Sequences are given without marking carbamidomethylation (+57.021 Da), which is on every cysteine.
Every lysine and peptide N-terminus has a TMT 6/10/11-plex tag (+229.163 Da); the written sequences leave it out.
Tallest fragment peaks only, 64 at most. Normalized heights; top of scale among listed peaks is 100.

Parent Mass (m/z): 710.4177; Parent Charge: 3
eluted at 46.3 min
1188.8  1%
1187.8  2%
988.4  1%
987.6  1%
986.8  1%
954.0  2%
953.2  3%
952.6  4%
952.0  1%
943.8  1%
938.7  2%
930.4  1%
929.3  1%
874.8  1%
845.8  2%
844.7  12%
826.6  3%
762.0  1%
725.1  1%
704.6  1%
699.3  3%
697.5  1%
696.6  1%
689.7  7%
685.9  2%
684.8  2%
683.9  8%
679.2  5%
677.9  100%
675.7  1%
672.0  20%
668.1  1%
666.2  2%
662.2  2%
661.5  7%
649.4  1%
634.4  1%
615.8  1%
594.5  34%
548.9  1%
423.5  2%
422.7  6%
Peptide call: KSST[+79.9663]PEEVKK
ID confidence: 95%
Mods: phosphorylation on T4 | Intensity explained: 65% | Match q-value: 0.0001 | Protein: Cofilin-1 (Cfl1, P18760) | Species: Mus musculus | Residues the ladder does not order: K1-T4, P5-V8
Peak labels:
  422.7 b4-H3PO4++
  594.5 y6++
  677.9 precursor-H3PO4+++
  689.7 b8-H2O++
  699.3 b8++
  844.7 b4-H3PO4
  845.8 b4-H3PO4 13C

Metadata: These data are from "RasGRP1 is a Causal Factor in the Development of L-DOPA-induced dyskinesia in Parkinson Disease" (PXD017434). The sample was obtained from Mus musculus. Experimental condition: material: striatum; treatment: L-DOPA; extract: phosphopeptide enrichment (Fe-NTA). The proteins had been digested by trypsin. Acquisition: CID on Orbitrap Fusion. Low-resolution MS/MS; allow 0.5 m/z on fragment masses.